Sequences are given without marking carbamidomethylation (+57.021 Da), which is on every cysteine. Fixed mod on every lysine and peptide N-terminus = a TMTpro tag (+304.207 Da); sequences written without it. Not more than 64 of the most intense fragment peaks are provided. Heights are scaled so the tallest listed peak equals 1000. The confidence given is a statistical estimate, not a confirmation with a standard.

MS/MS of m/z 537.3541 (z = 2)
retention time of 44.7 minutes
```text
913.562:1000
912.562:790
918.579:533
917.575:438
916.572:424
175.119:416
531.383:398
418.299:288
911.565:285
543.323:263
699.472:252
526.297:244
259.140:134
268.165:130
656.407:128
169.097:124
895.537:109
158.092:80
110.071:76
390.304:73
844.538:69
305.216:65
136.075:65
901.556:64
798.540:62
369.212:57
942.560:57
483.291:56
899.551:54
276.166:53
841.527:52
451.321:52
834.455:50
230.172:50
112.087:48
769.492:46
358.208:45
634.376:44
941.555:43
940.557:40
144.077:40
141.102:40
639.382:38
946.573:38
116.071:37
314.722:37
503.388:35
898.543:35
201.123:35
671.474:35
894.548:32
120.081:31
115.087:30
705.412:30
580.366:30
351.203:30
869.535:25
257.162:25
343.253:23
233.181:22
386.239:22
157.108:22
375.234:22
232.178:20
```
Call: LIPAVTR, near certain
Calculated monoisotopic mass: 1072.6929 Da
Error: +0.7 ppm
Share of listed intensity explained: 36%
Protein: Erbin (ERBIN, Q96RT1)
Residues: 1065-1071
Protein's organism: Homo sapiens
Residues whose order the peaks leave open: P3-A4
Peak labels: y1 (175.119), y2 (276.166), y3 (375.234), y5 (543.323), y6 (656.407), b1 (418.299), b2 (531.383), b4 (699.472), b5 (798.540), y1-H2O (157.108), y1-NH3 (158.092), y2-NH3 (259.140), y3-NH3 (358.208), y5-NH3 (526.297), y6-NH3 (639.382), a1 (390.304), a2 (503.388), a4 (671.474), internal PAV (268.165), internal PAVT (369.212), imm R-NH3 (112.087), cleaved tag (305.216)

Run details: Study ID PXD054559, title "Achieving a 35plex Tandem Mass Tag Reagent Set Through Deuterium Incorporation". Sample from Homo sapiens. Sample conditions: material: cells. Digestion enzyme: trypsin. These are HCD spectra.